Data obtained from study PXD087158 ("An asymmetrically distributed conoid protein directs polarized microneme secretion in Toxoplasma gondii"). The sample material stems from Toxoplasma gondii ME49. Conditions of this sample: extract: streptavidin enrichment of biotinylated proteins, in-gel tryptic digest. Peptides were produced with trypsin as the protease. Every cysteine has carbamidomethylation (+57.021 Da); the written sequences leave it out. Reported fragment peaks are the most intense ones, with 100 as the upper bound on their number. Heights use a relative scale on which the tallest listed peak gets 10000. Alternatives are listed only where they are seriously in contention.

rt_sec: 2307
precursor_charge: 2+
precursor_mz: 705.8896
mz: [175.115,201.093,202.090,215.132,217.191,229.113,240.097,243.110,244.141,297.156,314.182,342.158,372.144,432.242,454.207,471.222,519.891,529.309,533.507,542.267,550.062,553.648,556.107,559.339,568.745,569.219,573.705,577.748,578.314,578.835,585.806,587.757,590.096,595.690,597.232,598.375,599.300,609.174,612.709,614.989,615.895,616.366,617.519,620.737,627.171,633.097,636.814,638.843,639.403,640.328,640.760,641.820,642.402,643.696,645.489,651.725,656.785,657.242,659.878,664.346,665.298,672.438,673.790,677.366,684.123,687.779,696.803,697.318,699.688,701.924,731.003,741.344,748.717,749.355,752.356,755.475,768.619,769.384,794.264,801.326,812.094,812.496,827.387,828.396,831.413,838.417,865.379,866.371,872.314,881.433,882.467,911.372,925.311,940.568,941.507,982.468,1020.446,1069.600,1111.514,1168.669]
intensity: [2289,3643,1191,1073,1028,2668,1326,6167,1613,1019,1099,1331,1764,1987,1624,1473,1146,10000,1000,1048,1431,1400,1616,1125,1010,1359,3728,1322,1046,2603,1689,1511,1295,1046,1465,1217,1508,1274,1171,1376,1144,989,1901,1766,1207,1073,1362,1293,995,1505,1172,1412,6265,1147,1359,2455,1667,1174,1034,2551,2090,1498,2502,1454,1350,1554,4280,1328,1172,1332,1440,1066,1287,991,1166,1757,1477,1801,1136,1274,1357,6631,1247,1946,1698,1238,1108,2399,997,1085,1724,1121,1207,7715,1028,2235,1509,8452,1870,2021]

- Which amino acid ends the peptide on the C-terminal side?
  R, that is, arginine.

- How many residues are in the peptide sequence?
  14 residues in total.

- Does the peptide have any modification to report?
  Modifications to report: none.

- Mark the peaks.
  y5 at 529.31 | y6 at 642.40 | y7 at 755.48 | y8 at 812.50 | y9 at 940.57 | y10 at 1069.60 | y11 at 1168.67 | y13^2 at 677.37 | b3 at 243.11 | b5 at 471.22 | b8 at 769.38 | b9 at 882.47 | b8-NH3 at 752.36

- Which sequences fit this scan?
  GGQVEQGILPGTVR
Reliability: almost certain
Alternative assignments: none found

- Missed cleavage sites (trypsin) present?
  The peptide contains none.

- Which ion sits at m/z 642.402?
  The ion observed at m/z 642.402 is y6. It represents the last 6 residues (LPGTVR), charge 1+.